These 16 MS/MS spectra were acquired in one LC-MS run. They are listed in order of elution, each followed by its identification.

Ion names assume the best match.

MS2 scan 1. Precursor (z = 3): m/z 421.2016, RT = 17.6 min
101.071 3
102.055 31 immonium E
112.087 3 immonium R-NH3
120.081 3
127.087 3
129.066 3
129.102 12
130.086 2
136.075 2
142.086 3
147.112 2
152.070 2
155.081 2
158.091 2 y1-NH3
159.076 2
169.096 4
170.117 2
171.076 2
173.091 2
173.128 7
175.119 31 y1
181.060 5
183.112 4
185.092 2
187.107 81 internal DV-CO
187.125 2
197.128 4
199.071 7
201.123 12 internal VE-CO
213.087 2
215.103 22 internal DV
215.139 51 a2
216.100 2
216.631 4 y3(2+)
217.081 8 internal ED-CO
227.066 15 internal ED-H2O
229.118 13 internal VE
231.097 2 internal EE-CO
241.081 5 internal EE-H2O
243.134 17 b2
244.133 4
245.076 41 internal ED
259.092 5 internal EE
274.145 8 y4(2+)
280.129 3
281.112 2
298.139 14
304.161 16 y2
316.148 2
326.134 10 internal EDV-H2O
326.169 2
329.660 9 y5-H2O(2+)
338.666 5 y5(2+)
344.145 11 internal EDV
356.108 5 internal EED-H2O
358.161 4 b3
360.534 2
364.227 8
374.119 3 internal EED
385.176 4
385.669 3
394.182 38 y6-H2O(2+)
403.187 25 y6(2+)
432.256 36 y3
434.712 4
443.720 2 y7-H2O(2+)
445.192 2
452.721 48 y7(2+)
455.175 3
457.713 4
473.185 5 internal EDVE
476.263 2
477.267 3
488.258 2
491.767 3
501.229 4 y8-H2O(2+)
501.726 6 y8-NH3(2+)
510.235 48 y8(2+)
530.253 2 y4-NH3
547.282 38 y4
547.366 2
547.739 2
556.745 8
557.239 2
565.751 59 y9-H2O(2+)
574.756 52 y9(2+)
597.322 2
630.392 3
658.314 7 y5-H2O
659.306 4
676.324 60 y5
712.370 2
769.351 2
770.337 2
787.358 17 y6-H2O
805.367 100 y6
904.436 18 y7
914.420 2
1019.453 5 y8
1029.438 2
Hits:
#1 IEDVEEDKER	near certain
Intensity explained: 84%

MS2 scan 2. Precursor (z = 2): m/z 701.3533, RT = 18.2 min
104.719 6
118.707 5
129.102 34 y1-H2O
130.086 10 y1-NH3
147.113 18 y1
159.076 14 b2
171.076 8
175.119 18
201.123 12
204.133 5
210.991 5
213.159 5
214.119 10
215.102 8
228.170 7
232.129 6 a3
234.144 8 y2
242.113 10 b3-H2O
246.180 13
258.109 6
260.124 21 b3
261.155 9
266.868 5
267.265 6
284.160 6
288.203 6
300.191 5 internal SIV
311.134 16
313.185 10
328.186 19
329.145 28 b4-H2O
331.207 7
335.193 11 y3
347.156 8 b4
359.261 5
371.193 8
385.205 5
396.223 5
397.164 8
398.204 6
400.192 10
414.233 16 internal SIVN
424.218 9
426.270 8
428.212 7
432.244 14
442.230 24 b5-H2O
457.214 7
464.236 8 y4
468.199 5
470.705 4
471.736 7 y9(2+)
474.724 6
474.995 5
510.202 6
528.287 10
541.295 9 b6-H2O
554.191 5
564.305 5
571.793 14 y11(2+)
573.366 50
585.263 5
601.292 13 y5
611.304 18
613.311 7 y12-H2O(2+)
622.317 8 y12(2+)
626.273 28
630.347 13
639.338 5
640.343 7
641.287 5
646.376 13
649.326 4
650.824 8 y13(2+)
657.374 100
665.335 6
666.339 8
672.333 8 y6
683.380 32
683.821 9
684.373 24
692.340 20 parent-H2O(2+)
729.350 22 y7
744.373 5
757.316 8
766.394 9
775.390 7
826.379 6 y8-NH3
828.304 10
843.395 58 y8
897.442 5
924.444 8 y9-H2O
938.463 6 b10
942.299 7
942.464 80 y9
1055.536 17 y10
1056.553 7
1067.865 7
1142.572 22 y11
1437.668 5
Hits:
#1 TGTSIVNGAHETSK	near certain
Intensity explained: 42%

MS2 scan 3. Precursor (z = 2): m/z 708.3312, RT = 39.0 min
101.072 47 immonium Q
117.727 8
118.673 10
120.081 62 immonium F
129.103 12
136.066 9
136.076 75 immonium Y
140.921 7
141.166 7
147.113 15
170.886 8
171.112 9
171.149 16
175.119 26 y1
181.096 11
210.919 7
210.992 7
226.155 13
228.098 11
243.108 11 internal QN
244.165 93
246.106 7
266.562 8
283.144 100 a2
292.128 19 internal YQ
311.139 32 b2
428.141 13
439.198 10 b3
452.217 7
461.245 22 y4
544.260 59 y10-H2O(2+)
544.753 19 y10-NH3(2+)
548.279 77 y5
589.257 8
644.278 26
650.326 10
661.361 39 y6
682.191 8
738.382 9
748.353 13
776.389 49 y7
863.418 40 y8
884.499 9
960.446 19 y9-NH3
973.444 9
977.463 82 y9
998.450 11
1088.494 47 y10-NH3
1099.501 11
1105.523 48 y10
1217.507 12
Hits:
#1 FYQNSDISSQAR	near certain
Intensity explained: 69%

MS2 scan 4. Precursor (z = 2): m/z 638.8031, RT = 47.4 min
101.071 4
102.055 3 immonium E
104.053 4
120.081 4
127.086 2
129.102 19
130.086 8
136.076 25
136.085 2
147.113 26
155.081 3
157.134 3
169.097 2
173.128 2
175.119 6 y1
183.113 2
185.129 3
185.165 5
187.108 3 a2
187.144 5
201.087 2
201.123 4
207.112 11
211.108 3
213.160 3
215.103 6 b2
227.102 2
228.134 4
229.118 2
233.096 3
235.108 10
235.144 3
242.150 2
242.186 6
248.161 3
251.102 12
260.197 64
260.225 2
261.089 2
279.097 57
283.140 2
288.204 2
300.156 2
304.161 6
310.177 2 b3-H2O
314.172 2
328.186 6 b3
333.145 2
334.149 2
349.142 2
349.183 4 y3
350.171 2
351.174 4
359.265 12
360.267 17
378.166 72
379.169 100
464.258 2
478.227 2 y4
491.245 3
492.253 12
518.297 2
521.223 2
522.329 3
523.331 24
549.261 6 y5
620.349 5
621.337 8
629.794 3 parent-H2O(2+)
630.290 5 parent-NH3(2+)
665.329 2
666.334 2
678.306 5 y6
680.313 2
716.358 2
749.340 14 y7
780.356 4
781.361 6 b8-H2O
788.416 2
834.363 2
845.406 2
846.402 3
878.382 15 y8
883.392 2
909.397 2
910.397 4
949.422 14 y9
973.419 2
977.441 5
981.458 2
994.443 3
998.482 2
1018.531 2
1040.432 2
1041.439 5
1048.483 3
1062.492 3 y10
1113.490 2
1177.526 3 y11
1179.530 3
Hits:
#1 VDLAEAEAESSR	very likely
Intensity explained: 14%

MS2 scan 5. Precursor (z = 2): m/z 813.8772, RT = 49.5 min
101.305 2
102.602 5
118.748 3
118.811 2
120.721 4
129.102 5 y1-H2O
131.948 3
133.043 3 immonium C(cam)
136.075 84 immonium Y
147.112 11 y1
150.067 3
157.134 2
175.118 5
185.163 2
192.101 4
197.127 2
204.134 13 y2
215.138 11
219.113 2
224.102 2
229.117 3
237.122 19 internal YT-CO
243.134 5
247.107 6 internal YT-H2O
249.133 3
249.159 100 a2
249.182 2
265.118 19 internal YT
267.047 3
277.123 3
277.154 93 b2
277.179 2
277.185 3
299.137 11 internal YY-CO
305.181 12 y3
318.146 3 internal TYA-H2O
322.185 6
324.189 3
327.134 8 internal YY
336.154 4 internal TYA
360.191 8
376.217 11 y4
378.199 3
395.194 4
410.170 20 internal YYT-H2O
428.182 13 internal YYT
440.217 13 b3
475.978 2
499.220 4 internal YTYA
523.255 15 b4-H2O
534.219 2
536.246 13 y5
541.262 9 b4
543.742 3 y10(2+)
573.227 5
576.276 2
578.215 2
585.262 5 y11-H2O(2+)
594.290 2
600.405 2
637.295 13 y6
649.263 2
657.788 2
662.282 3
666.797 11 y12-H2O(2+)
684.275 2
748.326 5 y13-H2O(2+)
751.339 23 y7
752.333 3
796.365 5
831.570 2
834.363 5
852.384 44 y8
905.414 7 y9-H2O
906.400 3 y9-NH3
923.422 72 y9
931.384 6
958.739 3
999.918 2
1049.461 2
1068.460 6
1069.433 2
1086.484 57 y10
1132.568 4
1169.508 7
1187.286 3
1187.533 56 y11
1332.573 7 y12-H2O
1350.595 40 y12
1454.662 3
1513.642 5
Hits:
#1 IYYTYATNTC[Carbamidomethyl]ATGK	near certain
Intensity explained: 82%

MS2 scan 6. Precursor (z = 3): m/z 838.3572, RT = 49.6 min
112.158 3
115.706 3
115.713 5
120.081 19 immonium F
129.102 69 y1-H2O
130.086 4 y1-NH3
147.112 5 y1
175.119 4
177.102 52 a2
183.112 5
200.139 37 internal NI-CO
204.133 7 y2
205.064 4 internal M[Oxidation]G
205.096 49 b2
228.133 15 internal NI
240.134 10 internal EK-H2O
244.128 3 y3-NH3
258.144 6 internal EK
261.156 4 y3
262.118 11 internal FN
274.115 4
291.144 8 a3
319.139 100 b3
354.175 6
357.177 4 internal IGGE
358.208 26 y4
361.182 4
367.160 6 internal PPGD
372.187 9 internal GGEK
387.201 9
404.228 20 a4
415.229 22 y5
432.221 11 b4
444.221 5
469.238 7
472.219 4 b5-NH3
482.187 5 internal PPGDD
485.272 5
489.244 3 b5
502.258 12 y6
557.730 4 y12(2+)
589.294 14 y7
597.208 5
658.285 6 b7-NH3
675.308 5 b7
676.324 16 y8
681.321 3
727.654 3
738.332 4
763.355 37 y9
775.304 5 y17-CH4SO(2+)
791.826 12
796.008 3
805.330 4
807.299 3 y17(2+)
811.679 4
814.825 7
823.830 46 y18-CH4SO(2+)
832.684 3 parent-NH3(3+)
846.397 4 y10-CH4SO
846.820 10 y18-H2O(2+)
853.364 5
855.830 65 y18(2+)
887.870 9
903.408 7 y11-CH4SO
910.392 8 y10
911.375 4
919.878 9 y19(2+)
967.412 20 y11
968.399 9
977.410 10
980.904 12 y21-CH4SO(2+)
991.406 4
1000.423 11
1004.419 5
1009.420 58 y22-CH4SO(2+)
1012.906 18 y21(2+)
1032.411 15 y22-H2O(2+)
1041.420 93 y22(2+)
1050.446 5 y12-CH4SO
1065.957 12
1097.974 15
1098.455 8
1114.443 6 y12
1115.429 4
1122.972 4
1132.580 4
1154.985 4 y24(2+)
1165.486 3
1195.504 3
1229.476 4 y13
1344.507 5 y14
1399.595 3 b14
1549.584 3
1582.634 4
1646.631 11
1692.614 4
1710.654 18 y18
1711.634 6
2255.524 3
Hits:
#1 GFNIGGEKPPGDDDM[Oxidation]GM[Oxidation]SSSSGPGGK	near certain
Intensity explained: 81%

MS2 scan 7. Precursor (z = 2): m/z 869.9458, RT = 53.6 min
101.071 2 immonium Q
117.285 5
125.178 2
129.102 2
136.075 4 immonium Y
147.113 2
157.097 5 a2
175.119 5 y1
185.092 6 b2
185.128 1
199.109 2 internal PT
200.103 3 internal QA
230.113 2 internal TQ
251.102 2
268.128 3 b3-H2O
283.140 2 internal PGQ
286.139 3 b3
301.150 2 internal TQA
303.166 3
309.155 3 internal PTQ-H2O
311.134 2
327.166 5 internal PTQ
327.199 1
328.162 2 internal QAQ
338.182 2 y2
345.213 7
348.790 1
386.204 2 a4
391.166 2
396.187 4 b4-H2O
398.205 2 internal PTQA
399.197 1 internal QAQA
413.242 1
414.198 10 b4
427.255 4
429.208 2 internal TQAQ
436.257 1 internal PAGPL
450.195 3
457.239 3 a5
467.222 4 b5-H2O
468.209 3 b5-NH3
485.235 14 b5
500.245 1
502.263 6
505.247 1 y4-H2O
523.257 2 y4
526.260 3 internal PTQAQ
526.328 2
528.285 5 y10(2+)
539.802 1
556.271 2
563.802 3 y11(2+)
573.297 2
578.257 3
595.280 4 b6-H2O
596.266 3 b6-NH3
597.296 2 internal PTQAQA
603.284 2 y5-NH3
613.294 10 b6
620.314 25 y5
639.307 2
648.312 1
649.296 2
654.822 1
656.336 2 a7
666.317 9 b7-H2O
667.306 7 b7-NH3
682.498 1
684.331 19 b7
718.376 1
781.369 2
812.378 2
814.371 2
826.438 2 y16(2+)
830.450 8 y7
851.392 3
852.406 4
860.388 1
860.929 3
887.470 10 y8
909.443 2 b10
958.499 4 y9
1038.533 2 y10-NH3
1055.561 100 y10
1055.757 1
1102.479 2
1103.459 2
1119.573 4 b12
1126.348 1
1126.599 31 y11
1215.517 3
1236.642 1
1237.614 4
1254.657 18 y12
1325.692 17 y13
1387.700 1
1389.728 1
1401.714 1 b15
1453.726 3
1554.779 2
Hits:
#1 SPTQAQAPAGPLPGQYR	near certain
Intensity explained: 79%

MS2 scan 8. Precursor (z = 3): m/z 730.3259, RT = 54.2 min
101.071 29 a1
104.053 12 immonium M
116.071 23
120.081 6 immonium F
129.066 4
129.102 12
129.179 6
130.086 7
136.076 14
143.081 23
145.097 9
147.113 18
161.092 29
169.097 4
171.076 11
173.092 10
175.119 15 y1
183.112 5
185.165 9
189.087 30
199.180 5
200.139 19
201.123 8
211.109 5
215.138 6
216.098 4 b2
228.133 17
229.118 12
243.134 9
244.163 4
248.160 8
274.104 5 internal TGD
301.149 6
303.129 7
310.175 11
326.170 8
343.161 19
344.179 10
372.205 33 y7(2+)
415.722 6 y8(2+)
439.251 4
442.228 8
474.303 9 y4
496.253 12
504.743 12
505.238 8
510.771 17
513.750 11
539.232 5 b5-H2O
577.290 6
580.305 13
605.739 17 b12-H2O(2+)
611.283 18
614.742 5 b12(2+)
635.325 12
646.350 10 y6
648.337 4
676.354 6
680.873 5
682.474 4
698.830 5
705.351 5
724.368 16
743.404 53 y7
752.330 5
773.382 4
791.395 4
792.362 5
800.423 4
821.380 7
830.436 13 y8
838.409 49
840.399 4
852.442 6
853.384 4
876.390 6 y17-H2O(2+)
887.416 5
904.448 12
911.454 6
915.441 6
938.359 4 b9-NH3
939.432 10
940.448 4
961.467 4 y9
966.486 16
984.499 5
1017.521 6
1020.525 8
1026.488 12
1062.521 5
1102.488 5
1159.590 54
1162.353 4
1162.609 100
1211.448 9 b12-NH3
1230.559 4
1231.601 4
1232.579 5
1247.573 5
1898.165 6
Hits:
#1 QSFGHPDGETGDMSPGDTVVR	very likely
Intensity explained: 21%

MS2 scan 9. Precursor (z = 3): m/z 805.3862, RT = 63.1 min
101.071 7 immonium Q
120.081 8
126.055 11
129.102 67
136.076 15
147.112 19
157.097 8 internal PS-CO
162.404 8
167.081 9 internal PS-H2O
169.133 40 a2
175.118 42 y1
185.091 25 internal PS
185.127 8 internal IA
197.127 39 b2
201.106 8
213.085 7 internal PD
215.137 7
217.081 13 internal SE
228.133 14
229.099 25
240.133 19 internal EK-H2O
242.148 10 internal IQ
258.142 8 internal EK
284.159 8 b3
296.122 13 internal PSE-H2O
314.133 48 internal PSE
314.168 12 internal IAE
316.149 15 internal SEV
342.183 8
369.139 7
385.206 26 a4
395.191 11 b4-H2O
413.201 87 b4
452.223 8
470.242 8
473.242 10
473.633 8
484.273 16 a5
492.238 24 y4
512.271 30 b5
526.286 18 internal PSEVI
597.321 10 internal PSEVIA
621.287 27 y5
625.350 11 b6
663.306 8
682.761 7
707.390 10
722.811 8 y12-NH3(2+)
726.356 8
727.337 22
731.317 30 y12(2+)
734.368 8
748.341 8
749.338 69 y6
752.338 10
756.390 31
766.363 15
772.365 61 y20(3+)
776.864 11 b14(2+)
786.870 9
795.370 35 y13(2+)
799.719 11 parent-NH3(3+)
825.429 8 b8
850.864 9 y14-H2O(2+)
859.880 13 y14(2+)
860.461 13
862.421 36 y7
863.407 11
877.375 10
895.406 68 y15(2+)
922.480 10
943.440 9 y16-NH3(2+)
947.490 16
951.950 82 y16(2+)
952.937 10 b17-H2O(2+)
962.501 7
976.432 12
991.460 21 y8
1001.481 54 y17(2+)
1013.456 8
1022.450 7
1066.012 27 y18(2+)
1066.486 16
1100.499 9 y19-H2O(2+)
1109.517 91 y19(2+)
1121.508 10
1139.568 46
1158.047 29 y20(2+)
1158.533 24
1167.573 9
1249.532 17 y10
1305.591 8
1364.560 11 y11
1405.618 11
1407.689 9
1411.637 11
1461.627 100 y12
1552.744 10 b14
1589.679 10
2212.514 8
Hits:
#1 VPSEVIAEKPDEEEIQETTDR	very likely
Intensity explained: 70%

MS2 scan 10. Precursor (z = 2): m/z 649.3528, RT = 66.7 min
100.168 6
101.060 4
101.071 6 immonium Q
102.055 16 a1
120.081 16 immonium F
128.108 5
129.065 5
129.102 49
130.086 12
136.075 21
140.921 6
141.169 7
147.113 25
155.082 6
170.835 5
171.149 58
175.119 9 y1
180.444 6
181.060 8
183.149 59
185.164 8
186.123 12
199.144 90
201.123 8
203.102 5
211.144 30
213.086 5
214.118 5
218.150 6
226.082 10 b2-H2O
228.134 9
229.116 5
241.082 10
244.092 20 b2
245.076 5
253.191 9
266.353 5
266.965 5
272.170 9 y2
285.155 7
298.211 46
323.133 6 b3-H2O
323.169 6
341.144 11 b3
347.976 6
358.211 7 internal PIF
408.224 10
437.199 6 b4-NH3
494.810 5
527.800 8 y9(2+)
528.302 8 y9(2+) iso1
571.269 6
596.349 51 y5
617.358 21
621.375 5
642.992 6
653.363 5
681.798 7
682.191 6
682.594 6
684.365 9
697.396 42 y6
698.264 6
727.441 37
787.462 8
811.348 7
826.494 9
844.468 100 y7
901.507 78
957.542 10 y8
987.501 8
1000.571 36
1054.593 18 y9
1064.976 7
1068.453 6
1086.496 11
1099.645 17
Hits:
#1 ENPIFTPVQPR	very likely
Intensity explained: 29%
Probably co-isolated: VVVVGGGIAGSAIAK/2 at m/z 649.40, with y1 at 147.113, b2 at 199.144, y2 at 218.150, b3 at 298.211, y7 at 617.358, y9 at 787.462, y11 at 901.507, y12 at 1000.571, y13 at 1099.645

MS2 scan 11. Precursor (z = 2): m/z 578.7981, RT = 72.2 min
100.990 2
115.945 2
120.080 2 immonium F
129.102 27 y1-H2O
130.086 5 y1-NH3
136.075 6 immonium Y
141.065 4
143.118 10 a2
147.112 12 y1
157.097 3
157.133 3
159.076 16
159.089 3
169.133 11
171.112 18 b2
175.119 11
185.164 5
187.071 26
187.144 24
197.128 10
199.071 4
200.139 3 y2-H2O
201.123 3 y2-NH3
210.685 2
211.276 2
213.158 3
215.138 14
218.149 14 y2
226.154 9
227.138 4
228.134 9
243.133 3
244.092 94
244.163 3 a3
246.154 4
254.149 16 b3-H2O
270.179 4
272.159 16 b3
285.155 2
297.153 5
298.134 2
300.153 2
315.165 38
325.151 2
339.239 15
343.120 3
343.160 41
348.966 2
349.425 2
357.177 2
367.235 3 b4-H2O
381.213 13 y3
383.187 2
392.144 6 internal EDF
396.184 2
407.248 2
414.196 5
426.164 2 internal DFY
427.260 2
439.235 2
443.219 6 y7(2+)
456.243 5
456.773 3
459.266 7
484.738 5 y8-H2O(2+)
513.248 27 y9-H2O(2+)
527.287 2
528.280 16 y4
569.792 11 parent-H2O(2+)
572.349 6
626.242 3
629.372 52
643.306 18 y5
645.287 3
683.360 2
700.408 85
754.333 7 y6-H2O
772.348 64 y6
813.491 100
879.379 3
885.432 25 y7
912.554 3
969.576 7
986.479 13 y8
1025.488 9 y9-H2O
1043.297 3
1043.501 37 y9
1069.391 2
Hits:
#1 LGTIEDFYAK	near certain
Intensity explained: 37%
Probably co-isolated: DAGVIAGLNVAR/2 at m/z 578.33, with y1 at 175.119, b2 at 187.071, b3 at 244.092, y2 at 246.154, b4 at 343.160, b5 at 456.243, y4 at 459.266, y5 at 572.349, y6 at 629.372, y7 at 700.408, y8 at 813.491, y9 at 912.554, y10 at 969.576

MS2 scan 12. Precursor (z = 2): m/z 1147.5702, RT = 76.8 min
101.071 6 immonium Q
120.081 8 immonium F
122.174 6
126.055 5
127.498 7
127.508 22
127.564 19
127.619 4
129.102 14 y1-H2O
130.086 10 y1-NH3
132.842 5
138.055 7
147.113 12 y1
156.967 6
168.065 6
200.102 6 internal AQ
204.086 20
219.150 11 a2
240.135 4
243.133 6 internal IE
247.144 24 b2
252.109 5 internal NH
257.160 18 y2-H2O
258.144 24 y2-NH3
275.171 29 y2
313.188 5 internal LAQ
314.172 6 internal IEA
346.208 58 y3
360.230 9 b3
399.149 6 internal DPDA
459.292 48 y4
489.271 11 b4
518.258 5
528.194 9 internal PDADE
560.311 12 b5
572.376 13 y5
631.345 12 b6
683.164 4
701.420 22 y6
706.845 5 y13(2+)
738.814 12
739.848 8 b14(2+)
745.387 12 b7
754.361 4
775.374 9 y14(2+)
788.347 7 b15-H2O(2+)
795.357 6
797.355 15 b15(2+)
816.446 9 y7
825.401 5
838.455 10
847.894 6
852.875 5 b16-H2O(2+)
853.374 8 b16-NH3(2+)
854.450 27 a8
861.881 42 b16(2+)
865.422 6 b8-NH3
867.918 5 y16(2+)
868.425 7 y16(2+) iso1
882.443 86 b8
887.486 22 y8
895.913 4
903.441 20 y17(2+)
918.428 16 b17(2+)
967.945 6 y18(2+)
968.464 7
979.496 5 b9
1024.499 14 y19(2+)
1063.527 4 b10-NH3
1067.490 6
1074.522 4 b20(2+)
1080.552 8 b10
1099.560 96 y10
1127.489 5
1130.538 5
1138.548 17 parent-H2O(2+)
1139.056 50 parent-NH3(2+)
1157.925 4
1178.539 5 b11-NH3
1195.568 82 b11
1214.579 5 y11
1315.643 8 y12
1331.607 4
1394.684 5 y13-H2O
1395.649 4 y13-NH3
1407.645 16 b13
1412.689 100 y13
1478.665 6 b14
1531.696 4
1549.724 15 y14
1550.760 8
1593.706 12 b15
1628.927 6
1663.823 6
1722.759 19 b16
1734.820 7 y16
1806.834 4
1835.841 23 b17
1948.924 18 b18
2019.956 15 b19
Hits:
#1 FVIEAANHPTDPDADEILAQK	near certain
Intensity explained: 85%

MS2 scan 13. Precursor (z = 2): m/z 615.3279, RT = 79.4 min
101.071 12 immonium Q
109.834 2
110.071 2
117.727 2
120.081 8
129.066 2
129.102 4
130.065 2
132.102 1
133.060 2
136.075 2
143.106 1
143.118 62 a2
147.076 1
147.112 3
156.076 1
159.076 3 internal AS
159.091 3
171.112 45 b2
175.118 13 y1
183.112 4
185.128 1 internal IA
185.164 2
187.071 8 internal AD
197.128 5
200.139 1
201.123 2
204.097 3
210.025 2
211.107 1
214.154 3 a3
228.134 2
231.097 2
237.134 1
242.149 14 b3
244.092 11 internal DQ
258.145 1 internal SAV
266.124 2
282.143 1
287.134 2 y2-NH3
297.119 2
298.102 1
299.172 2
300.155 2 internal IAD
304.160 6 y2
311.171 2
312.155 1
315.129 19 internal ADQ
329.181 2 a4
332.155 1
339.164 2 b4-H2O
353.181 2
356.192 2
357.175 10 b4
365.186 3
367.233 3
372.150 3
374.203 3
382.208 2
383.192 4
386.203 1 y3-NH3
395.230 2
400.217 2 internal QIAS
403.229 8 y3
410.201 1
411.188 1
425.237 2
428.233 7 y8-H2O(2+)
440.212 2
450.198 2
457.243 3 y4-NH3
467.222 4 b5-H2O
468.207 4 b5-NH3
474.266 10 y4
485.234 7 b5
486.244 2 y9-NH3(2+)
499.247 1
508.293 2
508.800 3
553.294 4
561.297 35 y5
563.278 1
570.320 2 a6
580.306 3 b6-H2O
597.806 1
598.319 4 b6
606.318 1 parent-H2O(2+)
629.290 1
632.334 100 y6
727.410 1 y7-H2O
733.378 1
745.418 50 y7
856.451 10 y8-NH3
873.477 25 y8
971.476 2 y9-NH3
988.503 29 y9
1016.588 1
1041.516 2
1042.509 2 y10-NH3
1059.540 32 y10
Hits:
#1 GIADQIASAVER	near certain
Intensity explained: 82%

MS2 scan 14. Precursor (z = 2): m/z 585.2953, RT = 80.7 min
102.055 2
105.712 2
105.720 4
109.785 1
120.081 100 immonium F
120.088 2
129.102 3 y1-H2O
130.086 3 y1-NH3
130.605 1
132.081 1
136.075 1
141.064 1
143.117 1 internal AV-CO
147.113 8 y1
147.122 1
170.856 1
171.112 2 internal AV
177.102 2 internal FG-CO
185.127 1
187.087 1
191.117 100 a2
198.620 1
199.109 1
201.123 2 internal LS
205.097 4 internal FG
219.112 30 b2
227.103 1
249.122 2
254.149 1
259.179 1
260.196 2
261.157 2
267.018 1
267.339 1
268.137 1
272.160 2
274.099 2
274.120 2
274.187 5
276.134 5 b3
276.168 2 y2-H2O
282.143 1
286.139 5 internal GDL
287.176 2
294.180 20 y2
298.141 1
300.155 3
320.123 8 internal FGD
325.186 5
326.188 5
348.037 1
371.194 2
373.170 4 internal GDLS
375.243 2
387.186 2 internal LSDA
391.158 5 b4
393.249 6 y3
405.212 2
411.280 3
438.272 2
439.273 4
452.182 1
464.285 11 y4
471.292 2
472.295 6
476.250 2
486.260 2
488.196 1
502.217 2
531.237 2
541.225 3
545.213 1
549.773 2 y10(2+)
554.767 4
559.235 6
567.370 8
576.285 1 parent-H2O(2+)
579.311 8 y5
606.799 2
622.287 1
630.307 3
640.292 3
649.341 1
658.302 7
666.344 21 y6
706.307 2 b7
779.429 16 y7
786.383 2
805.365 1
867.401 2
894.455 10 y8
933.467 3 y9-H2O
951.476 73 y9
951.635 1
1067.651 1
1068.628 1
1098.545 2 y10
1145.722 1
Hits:
#1 AFGDLSDAVFK	near certain
Intensity explained: 76%

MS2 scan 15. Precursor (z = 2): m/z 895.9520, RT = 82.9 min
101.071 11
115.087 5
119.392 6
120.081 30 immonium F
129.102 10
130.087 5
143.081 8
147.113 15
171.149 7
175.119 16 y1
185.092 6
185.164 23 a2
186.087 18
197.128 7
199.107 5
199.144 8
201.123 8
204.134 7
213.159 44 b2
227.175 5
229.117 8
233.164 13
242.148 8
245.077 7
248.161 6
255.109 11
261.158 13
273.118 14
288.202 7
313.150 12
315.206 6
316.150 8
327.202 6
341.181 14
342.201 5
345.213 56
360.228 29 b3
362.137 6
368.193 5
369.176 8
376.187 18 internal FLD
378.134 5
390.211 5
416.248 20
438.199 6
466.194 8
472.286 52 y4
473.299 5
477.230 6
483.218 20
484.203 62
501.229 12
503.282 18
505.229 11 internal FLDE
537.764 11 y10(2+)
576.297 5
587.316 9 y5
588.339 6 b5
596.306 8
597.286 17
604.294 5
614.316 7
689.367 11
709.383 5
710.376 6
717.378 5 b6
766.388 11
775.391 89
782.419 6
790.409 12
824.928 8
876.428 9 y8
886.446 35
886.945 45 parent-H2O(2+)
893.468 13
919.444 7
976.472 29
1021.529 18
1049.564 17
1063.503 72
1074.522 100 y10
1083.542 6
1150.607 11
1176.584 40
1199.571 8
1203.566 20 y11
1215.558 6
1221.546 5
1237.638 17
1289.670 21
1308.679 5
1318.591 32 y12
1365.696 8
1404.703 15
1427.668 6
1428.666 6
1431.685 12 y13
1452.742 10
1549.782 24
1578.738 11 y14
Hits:
#1 IVFLDEPTTGMDPVTR	near certain
Intensity explained: 31%
Probably co-isolated: QGSLDLLSGETWSAPTK/2 at m/z 895.45, with y1 at 147.113, b2 at 186.087, y2 at 248.161, b3 at 273.118, y3 at 345.213, y4 at 416.248, b5 at 501.229, y5 at 503.282, b6 at 614.316, y7 at 790.409, y8 at 919.444, y9 at 976.472, y10 at 1063.503, y11 at 1176.584, y12 at 1289.670, y13 at 1404.703

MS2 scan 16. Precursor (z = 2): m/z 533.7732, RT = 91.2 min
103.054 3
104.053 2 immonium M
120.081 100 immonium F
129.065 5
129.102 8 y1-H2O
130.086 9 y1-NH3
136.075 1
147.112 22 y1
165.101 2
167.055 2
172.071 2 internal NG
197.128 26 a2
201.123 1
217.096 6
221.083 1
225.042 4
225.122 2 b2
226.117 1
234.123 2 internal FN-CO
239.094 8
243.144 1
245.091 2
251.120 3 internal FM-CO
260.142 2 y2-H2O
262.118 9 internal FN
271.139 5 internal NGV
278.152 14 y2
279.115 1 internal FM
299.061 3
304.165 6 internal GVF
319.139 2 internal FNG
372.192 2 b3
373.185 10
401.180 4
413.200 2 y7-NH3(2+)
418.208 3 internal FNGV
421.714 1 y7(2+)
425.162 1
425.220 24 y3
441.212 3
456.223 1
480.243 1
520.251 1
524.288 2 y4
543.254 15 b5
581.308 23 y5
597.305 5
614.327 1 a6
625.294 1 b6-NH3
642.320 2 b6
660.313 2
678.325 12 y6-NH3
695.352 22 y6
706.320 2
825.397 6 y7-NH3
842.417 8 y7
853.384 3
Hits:
#1 [Gln->pyro-Glu]-QIFNGVFMK	near certain
Intensity explained: 82%

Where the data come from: Taxon: Marchantia polymorpha. Digestion was done with trypsin. The instrument in this experiment was Q Exactive Plus; ions were fragmented by HCD.